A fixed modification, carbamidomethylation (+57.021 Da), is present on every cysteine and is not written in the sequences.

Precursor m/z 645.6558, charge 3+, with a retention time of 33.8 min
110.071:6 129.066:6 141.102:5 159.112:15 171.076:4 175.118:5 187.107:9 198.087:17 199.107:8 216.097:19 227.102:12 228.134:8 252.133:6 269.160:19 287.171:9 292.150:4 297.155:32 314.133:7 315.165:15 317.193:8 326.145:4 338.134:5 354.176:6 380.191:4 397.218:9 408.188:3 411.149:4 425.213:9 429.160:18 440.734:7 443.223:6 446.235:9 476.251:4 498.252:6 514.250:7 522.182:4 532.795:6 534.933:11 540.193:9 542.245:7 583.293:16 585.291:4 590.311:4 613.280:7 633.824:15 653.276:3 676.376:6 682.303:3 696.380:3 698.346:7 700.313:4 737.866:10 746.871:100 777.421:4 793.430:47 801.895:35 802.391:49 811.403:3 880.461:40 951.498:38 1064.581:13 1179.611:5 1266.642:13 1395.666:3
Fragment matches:
* 175.118 = y1
* 317.193 = y3
* 446.235 = y4
* 583.293 = y5
* 292.150 = y5^2
* 696.380 = y6
* 793.430 = y7
* 397.218 = y7^2
* 880.461 = y8
* 440.734 = y8^2
* 951.498 = y9
* 476.251 = y9^2
* 1064.581 = y10
* 532.795 = y10^2
* 1179.611 = y11
* 590.311 = y11^2
* 1266.642 = y12
* 633.824 = y12^2
* 698.346 = y13^2
* 746.871 = y14^2
* 129.066 = b2
* 216.097 = b3
* 315.165 = b4
* 443.223 = b5
* 737.866 = y14-H2O^2
* 801.895 = y15-H2O^2
* 802.391 = y15-NH3^2
* 198.087 = b3-H2O
* 297.155 = b4-H2O
* 425.213 = b5-H2O
* 287.171 = a4
* 159.112 = int SV-CO
* 187.107 = int SV
* 199.107 = int PE-CO
* 227.102 = int PE
* 228.134 = int VQ
* 314.133 = int PES
* 380.191 = int IHE
* 429.160 = int PESD
* 542.245 = int PESDL
* 613.280 = int PESDLA
* 110.071 = immonium H
Peptide candidates:
1. GASVQPESDLASPIHEAAR: 0.99
Mods: none
Elemental formula: C81H131N25O30
Error: -2.0 ppm
Source protein: Ankyrin repeat and SOCS box protein 9 (ASB9, Q96DX5)
Protein positions: 125-143
Organism: Homo sapiens
Order not fixed by the main ion series: G1-A2

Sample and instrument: This sample is of Homo sapiens origin. Fragmentation = HCD.